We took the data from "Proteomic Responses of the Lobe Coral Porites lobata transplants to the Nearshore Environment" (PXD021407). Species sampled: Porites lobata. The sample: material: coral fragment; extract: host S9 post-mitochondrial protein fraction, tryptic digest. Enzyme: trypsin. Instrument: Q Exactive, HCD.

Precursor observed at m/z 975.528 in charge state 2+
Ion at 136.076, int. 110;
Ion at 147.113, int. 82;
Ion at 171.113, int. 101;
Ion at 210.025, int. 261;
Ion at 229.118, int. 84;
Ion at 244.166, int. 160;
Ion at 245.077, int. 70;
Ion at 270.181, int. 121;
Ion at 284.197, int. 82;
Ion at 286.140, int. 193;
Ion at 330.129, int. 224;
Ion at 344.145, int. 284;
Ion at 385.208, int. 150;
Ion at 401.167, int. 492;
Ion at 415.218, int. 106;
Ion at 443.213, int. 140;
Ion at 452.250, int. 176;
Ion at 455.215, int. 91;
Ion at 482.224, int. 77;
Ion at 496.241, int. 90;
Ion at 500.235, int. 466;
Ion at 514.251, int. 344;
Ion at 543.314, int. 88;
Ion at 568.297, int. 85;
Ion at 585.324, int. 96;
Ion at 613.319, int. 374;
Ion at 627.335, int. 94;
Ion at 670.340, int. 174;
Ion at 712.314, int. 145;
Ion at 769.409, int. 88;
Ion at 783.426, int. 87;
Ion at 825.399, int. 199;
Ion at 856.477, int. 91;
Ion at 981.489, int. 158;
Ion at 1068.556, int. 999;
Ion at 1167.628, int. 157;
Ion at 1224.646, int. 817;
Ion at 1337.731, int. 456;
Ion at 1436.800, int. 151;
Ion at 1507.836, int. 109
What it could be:
- IDDVAVIGVPDLEAGELPK (0.99)
Modifications: none
Formula: C87H144N20O30
Monoisotopic mass: 1949.0357 Da
Observed mass: 1949.041 Da
Peaks accounted for: 147.113: y1+; 171.113: int. VA; 229.118: b2+; 244.166: y2+; 270.181: int. VAV; 284.197: int. AVI; 286.140: int. DVA; 330.129: int. DDV; 344.145: b3+; 385.208: int. DVAV; 401.167: int. DDVA; 415.218: a4+; 443.213: b4+; 455.215: int. PDLE; 496.241: b5-H2O+; 514.251: b5+; 543.314: y5+; 585.324: a6+; 613.319: b6+; 783.426: b8+; 856.477: y8+; 1068.556: y10+; 1167.628: y11+; 1224.646: y12+; 1337.731: y13+; 1436.800: y14+; 1507.836: y15+